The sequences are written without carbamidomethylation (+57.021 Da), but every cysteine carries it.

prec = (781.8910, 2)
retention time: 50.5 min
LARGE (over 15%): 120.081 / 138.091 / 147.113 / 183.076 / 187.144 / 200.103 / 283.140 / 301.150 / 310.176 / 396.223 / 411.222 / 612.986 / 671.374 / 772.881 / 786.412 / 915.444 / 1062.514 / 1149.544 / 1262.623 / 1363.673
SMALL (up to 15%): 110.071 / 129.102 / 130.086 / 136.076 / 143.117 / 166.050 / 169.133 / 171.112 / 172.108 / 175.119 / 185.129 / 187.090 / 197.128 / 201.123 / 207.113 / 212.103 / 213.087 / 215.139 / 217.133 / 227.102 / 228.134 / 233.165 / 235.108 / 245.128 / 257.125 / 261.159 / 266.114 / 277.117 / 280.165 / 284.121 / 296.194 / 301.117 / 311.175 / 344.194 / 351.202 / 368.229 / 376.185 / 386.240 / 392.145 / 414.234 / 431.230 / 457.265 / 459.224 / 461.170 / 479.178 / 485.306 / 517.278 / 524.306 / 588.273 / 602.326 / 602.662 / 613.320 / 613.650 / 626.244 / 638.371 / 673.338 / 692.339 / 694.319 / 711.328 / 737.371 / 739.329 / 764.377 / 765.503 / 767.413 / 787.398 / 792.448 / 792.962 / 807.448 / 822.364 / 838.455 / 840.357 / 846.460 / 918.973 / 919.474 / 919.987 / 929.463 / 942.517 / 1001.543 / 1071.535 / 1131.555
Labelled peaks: 147.113 (y(1) +K) | 310.176 (y(2) +Y) | 411.222 (y(3) +T) | 524.306 (y(4) +I) | 671.374 (y(5) +F) | 915.444 (y(7) +ED) | 1062.514 (y(8) +F) | 1149.544 (y(9) +S) | 1262.623 (y(10) +I) | 1363.673 (y(11) +T) | 200.103 (b(2) +AQ) | 301.150 (b(3) +T) | 414.234 (b(4) +I) | 129.102 (y(1)-H2O) | 130.086 (y(1)-NH3) | 673.338 (y(11)-H2O++) | 737.371 (y(12)-H2O++) | 183.076 (b(2)-NH3) | 283.140 (b(3)-H2O) | 284.121 (b(3)-NH3) | 396.223 (b(4)-H2O) | 172.108 (a(2)) | 386.240 (a(4)) | 772.881 (precursor-H2O++) | 187.144 (int. TI-CO) | 197.128 (int. TI-H2O) | 201.123 (int. IS) | 207.113 (int. SF-CO) | 215.139 (int. TI) | 233.165 (int. FI-CO) | 235.108 (int. SF) | 261.159 (int. FI) | 277.117 (int. FE) | 376.185 (int. DFI) | 392.145 (int. FED) | 479.178 (int. SFED) | 120.081 (imm. F) | 136.076 (imm. Y)
Putative IDs:
  AQTISFEDFITYK 0.99
Precursor mass error: +0.7 ppm | Intensity explained: 69% | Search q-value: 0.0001 | Neutral mass: 1561.767 Da | Residues the ladder does not order: A1-Q2, E7-D8

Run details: Experimental condition: method: data-dependent acquisition. The peptides come from proteins digested with trypsin. Tandem mass spectra were obtained by HCD.